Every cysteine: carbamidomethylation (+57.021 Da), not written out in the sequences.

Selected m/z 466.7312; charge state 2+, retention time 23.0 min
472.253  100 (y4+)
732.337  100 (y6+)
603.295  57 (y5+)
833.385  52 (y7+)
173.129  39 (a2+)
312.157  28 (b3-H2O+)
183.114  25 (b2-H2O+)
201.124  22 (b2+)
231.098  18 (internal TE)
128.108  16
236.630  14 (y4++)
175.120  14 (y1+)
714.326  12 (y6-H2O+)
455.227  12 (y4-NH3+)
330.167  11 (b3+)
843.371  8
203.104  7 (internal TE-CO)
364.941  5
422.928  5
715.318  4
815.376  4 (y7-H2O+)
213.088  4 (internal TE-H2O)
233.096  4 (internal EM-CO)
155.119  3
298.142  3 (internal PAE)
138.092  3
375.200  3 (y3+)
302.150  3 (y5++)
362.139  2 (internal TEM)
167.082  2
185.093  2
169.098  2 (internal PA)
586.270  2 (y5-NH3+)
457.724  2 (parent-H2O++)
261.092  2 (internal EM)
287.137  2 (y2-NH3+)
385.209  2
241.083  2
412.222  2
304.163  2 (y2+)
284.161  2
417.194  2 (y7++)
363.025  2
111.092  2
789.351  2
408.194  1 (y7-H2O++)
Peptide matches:
- VTEMPAER (99%)
PTMs: none
Theoretical neutral mass: 931.4433 Da
Explained intensity: 90%
Organism: Homo sapiens
Measured neutral mass: 931.448 Da

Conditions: Derived from Homo sapiens. Acquired with HCD fragmentation.